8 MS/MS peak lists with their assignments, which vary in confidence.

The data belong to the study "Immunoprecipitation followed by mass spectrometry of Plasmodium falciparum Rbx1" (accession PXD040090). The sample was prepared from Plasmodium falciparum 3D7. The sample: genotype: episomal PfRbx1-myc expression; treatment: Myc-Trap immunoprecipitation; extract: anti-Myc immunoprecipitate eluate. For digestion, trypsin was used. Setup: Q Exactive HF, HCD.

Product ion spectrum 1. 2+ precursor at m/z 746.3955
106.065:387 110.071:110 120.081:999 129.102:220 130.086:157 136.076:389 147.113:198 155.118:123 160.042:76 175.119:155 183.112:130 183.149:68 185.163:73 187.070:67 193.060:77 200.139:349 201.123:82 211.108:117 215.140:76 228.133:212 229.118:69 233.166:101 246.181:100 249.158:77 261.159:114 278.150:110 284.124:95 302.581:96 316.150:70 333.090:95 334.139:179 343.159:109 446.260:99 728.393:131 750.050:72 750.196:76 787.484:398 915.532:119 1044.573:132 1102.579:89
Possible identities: not identified

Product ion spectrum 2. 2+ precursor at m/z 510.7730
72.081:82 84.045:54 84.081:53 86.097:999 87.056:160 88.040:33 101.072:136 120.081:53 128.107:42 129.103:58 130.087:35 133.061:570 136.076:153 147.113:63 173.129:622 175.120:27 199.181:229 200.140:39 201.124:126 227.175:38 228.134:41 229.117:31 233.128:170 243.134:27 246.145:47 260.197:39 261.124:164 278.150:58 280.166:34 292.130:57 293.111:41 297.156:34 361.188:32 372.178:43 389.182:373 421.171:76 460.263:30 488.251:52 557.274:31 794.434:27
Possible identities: unidentified

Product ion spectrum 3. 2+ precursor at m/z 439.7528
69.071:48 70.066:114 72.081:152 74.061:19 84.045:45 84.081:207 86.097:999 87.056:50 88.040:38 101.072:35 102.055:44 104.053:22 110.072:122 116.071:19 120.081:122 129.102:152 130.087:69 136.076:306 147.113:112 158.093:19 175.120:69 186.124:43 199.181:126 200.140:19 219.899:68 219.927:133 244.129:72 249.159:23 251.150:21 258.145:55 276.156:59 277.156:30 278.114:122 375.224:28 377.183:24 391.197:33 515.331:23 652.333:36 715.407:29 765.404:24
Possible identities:
1. ILYNVEK: strong
Modifications: none; Monoisotopic mass: 877.4909 Da; Precursor error: +0.1 ppm; Intensity explained: 72%; Backbone bonds with an ion: 5 of 6
Peak labels: Imm-V = 72.08, Imm-E-18 = 84.05, Imm-K-17 = 84.08, Imm-L/I = 86.10, Imm-N = 87.06, Imm-E = 102.06, y1-18 = 129.10, y1-17 = 130.09, Imm-Y = 136.08, y1 = 147.11, a2 = 199.18, internal LY-28 = 249.16, y2-18 = 258.15, y2 = 276.16, internal LY = 277.16, internal YN = 278.11, y3 = 375.22, internal YNV = 377.18, internal LYN = 391.20, y5 = 652.33, y6 = 765.40

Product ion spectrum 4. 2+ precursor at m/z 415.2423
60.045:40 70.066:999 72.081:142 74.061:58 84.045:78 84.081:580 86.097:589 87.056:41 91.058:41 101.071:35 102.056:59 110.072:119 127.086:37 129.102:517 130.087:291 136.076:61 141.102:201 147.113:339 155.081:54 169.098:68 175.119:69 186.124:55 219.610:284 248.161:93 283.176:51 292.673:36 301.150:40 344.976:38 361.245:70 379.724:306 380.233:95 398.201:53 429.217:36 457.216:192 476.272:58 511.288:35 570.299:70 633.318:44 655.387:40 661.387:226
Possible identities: none found

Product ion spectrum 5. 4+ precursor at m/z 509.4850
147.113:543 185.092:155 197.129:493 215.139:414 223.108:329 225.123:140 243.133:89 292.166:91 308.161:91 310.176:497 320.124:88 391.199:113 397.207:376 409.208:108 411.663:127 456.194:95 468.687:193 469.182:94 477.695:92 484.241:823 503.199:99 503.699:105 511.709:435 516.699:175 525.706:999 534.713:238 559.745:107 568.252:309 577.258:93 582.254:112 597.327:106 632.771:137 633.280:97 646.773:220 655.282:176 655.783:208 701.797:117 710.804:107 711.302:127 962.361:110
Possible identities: unknown

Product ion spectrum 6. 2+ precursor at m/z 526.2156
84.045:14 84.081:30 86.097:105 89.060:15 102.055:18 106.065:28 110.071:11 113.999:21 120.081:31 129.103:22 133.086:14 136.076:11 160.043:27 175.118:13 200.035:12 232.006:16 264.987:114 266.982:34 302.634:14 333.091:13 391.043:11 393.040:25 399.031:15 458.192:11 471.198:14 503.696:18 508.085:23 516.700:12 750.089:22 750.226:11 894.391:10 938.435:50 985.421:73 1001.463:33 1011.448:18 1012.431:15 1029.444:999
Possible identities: unknown

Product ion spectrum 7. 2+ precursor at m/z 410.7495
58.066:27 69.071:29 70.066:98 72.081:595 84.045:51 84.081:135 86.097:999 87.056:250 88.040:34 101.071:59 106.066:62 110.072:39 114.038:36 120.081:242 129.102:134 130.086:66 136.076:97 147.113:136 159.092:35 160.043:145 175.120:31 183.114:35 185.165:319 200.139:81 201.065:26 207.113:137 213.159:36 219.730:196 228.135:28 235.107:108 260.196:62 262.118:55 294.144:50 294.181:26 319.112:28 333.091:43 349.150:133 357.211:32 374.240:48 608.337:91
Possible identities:
1. VISFNIK: weak
Peak labels: Imm-V = 72.08, Imm-K-17 = 84.08, Imm-L/I = 86.10, Imm-N = 87.06, Imm-F = 120.08, y1-18 = 129.10, y1-17 = 130.09, y1 = 147.11, a2 = 185.17, internal NI-28 = 200.14, internal SF-28 = 207.11, b2 = 213.16, internal NI = 228.14, internal SF = 235.11, y2 = 260.20, internal FN = 262.12, internal SFN = 349.15, y3-17 = 357.21, y3 = 374.24, y5 = 608.34

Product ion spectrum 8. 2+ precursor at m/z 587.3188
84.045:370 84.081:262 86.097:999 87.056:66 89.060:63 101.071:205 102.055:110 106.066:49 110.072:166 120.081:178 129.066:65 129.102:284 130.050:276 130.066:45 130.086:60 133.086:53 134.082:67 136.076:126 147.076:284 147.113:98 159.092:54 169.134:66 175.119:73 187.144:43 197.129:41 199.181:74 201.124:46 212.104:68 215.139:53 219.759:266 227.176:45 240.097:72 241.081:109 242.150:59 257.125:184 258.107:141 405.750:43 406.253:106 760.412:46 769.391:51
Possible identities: unknown